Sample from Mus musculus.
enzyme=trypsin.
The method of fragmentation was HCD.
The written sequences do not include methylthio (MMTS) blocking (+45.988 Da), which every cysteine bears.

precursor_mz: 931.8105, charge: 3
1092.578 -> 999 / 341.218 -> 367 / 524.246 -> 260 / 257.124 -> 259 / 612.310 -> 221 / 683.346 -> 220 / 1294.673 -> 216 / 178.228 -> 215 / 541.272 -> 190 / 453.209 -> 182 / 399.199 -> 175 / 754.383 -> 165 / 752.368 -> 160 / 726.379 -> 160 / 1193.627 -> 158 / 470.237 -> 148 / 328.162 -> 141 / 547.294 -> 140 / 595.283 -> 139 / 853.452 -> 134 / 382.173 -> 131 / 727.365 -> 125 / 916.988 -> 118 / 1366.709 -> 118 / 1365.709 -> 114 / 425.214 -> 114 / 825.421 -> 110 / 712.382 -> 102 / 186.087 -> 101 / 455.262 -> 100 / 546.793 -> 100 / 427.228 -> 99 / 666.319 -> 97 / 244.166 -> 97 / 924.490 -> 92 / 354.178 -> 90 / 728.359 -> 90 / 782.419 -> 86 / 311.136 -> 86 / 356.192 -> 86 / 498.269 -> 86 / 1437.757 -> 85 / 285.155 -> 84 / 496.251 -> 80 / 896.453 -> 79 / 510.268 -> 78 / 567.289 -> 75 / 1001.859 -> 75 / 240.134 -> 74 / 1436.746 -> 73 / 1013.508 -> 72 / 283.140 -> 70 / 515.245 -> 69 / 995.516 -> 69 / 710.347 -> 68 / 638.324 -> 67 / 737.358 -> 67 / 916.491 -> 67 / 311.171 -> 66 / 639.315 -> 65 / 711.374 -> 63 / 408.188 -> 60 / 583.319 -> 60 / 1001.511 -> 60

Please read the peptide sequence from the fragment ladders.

Charge 3+ and m/z 931.8105 put the neutral mass of the precursor at 2792.410 Da.

The y ladder begins at 19.018 (water plus a proton) and is read from the C-terminus:
y2 244.166: +225.148 = a gap that fits K + P (order open)
y3 341.218: +97.052 = P
y4 455.262: +114.044 = N
y5 583.319: +128.057 = Q
y6 711.374: +128.055 = Q
y7 782.419: +71.045 = A
y8 853.452: +71.033 = A
y9 924.490: +71.038 = A
y11 1092.578: +168.088 = a gap that fits A + P (order open)
y12 1193.627: +101.049 = T
y13 1294.673: +101.046 = T
y14 1365.709: +71.036 = A
y15 1436.746: +71.037 = A
Last y ion to whole peptide (MH+): 1356.67 = unidentified residues

In the b series, reading runs from the N-terminus and begins at a proton (1.007):
b2 186.087: +185.080 = a gap that fits A + N, or G + Q (order open)
b3 257.124: +71.037 = A
b4 328.162: +71.038 = A
b5 399.199: +71.037 = A
b6 470.237: +71.038 = A
b7 541.272: +71.035 = A
b8 612.310: +71.038 = A
b9 683.346: +71.036 = A
b10 754.383: +71.037 = A
b11 825.421: +71.038 = A
b12 896.453: +71.032 = A

b 896.453 plus y 1436.746 differs from the neutral mass plus two protons by 461.23 = unidentified residues

From these steps alone: [gap 185.080]AAAAAAAAAA[gap 461.23]AATT[gap 168.088]AAAQQNP[gap 225.148].

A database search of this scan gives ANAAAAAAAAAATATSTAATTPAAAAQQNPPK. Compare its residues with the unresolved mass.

185.080 Da is AN, whose residues add up to 185.080.
461.23 Da is TATST, whose residues add up to 461.212.
168.088 Da is PA, whose residues add up to 168.090.
225.148 Da is PK, whose residues add up to 225.148.
Calculated mass 2792.405 Da; observed 2792.410 Da.

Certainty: 0.90
Competing matches: NAAAAAAAAAAATATSTAATTPAAAAQQNPPK, probability 0.05
Interpreted peaks for the leading candidate: {"b2": 186.09, "int(PAA)": 240.13, "y2": 244.17, "b3": 257.12, "int(AAAA)": 285.16, "b4-NH3": 311.14, "int(PAAA)": 311.17, "b4": 328.16, "y3": 341.22, "y6++": 356.19, "b5-NH3": 382.17, "b5": 399.20, "y8++": 427.23, "b6-NH3": 453.21, "y4": 455.26, "b6": 470.24, "y10++": 498.27, "int(PAAAAQ)": 510.27, "b7-NH3": 524.25, "b7": 541.27, "y11++": 546.79, "y5": 583.32, "b8-NH3": 595.28, "b8": 612.31, "b9-NH3": 666.32, "b9": 683.35, "y6": 711.37, "b10-NH3": 737.36, "b10": 754.38, "y7": 782.42, "b11": 825.42, "y8": 853.45, "b12": 896.45, "y9": 924.49, "y11": 1092.58, "y12": 1193.63, "y13": 1294.67, "y14": 1365.71, "y14 isotope": 1366.71, "y15": 1436.75, "y15 isotope": 1437.76}